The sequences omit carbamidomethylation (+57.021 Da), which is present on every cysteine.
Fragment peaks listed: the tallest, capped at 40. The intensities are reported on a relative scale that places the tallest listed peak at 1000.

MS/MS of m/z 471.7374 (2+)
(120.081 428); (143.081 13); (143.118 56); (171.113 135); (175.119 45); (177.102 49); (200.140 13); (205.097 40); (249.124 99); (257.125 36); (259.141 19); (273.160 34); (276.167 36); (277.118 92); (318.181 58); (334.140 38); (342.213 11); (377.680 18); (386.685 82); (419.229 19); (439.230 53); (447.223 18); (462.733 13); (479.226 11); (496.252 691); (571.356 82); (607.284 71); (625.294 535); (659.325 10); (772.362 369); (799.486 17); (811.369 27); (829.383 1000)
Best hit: LGFEGYTR 0.99
Monoisotopic mass: 941.4607 Da | Matched intensity: 95% | Backbone bonds with an ion: 7 of 7 | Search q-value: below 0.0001 | Species: Ferrimicrobium acidiphilum
Assignments: 120.081 = imm. F, 143.118 = a2, 171.113 = b2, 175.119 = y1, 177.102 = internal GF-28, 205.097 = internal GF, 249.124 = internal FE-28, 259.141 = y2-17, 276.167 = y2, 277.118 = internal FE, 318.181 = b3, 334.140 = internal GFE, 377.680 = y6-18^2, 386.685 = y6^2, 419.229 = a4, 439.230 = y3, 447.223 = b4, 462.733 = precursor-18^2, 479.226 = y4-17, 496.252 = y4, 607.284 = y5-18, 625.294 = y5, 772.362 = y6, 811.369 = y7-18, 829.383 = y7

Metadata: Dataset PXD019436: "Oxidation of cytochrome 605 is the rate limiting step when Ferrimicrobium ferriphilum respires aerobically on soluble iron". Sample from Ferrimicrobium acidiphilum DSM 19497. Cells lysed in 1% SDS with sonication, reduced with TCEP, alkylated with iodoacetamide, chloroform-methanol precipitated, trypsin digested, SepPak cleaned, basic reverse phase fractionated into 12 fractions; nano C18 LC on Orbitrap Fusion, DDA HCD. The sample: strain: DSM 19497; material: cells. For digestion, trypsin was used. The measurements used Orbitrap Fusion as the mass spectrometer and HCD for fragmentation.